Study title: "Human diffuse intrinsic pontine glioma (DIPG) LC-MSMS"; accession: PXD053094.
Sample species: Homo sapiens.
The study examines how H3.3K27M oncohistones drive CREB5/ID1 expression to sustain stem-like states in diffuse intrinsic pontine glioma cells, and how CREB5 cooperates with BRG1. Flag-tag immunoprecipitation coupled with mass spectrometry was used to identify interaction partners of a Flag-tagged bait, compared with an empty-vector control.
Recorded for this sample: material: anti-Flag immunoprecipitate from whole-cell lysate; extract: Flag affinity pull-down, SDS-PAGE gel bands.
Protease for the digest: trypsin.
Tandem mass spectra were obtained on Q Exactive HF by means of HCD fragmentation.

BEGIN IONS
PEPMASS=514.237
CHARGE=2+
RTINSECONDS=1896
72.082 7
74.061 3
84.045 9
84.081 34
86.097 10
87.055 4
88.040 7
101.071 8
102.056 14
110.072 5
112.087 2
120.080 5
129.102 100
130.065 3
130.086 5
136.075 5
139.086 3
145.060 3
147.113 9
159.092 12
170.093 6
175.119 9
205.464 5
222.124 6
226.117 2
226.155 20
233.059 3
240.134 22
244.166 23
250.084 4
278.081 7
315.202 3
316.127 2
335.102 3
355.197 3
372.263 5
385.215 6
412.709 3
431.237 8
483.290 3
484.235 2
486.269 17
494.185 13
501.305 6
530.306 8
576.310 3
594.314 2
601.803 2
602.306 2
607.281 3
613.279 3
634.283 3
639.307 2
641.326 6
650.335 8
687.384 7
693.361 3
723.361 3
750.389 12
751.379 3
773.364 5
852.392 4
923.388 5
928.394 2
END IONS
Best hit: NM(diox)GYVQQR
Est. probability: 0.35
Also possible: nothing close
Measured neutral mass: 1026.459 Da
What each peak is:
175.119 y1
431.237 y3
530.306 y4
693.361 y5
750.389 y6
278.081 b2
335.102 b3
87.055 a1
250.084 a2
72.082 imm. V
84.045 imm. Q-NH3
101.071 imm. Q
112.087 imm. R-NH3
136.075 imm. Y